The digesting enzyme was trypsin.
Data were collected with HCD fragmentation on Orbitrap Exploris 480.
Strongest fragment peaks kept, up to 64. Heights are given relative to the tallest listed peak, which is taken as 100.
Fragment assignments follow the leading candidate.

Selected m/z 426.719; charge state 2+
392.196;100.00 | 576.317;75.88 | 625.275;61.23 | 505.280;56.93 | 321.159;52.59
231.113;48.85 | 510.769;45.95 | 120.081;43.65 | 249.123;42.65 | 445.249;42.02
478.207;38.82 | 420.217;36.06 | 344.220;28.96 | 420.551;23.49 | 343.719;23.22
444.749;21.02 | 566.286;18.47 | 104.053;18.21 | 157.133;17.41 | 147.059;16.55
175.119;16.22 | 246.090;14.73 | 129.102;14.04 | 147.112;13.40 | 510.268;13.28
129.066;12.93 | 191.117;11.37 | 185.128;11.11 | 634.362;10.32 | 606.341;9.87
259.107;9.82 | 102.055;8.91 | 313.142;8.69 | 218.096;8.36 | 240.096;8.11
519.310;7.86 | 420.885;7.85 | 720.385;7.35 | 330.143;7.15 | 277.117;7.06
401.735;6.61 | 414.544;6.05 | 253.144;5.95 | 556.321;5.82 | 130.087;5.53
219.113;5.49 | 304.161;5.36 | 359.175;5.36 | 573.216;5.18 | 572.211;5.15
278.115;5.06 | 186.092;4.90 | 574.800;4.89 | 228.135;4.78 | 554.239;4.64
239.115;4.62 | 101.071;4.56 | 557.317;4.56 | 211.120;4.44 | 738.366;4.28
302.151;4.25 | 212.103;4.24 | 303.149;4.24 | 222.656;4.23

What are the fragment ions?
a1 (102.055); imm F (120.081); y1-H2O (129.102); y1-NH3 (130.087); y1 (147.112); a2 (249.123); y4 2+ (253.144); b2-H2O (259.107); b2 (277.117); y2-H2O (303.149); y2 (321.159); b3-H2O (330.143); int(LAC[+71.0371]) (359.175); y3 (392.196); y4 (505.280); y5 (576.317)

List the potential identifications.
{"EFALAC[+71.0371]K": "fairly high"}

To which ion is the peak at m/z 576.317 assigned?
At m/z 576.317 the ion is y5, which denotes the last 5 residues (ALACK), charge 1+.

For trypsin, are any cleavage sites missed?
It has none.